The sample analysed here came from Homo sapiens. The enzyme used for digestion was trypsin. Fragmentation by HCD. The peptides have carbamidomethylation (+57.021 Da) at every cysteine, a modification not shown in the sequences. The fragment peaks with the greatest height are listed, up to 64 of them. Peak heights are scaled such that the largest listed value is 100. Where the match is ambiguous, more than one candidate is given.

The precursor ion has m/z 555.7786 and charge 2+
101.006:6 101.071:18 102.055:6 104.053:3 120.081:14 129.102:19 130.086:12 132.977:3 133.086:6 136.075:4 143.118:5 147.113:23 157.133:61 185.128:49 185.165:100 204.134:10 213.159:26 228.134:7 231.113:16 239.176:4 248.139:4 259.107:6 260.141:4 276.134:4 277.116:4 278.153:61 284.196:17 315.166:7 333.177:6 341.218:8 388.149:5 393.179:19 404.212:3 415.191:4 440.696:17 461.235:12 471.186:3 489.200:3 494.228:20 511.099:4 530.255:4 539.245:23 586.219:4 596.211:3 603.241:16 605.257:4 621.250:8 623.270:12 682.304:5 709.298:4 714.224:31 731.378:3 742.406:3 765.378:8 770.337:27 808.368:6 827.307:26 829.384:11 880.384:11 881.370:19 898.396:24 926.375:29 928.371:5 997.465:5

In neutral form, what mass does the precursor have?
That works out to 1109.543 Da: (m/z − 1.00728) × 2.

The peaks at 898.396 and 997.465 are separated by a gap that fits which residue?
Observed difference: 99.069. Matching residue: valine (V). Residue mass: 99.068.

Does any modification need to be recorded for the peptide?
Yes. Modification entry: deamidation on N7.

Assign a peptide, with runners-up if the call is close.
LVQFETN(deam)MK
Estimated probability: 99%
Not ruled out: nothing close

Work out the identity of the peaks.
185.165 -> a2, 278.153 -> y2, 770.337 -> y6, 213.159 -> b2, 898.396 -> y7, 147.113 -> y1, 494.228 -> y4, 393.179 -> y3, 881.370 -> y7-17, 129.102 -> y1-18, 101.071 -> immonium Q, 440.696 -> y7-18^2, 120.081 -> immonium F, 130.086 -> y1-17, 623.270 -> y5, 880.384 -> y7-18, 341.218 -> b3, 228.134 -> int. VQ, 259.107 -> int. FE-18, 102.055 -> immonium E, 997.465 -> y8, 248.139 -> int. QF-28, 605.257 -> y5-18, 277.116 -> int. FE, 260.141 -> y2-18, 276.134 -> int. QF, 104.053 -> immonium M

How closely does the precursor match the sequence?
By calculation the m/z is 555.7786, which means an error of 0.0 ppm.

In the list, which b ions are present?
b2 and b3.

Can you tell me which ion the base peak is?
That's a2 at m/z 185.165, in other words the first 2 residues (LV), charge 1+, minus CO.